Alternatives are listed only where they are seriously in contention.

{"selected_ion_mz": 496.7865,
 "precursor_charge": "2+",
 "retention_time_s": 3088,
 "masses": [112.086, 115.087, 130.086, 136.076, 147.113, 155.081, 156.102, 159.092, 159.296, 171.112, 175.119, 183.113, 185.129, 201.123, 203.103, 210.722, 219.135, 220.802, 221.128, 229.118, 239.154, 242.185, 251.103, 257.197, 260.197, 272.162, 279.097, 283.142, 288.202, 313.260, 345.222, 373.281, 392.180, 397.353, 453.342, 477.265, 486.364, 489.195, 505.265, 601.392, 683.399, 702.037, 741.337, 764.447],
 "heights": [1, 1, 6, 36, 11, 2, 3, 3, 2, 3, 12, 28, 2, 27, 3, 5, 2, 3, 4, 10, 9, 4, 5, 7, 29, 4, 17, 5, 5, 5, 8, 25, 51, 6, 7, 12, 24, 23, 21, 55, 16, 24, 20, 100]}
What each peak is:
130.086 y1-NH3
136.076 imm Y
147.113 y1
201.123 a2
229.118 b2
242.185 y2-H2O
251.103 int(YD-CO)
260.197 y2
279.097 int(YD)
373.281 y3
392.180 b3
486.364 y4
489.195 b4-H2O
505.265 int(YDLL)
601.392 y5
764.447 y6
ID: EVYDLLLK [near certain, 99%]
Mods: none
Elemental formula: C47H77N9O14
Precursor error: -0.6 ppm
Bond coverage: 6 of 7
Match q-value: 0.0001
Neutral mass: 991.558 Da

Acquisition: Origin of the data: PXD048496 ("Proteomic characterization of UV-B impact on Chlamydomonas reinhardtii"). This sample is of Chlamydomonas reinhardtii origin. Cells disrupted with glass beads; membrane-enriched pellet solubilized in SDS/Laemmli, stacked in NuPAGE gel, in-gel trypsin digestion; nanoLC-MS/MS on a C18 column with 120-min gradient, Q Exactive HF, label-free. Recorded for this sample: material: cells, membrane-enriched pellet; treatment: control (UV-B blocked); time: 16 h; medium: High Salt Medium. The digest was prepared with trypsin. The instrument used was Q Exactive HF.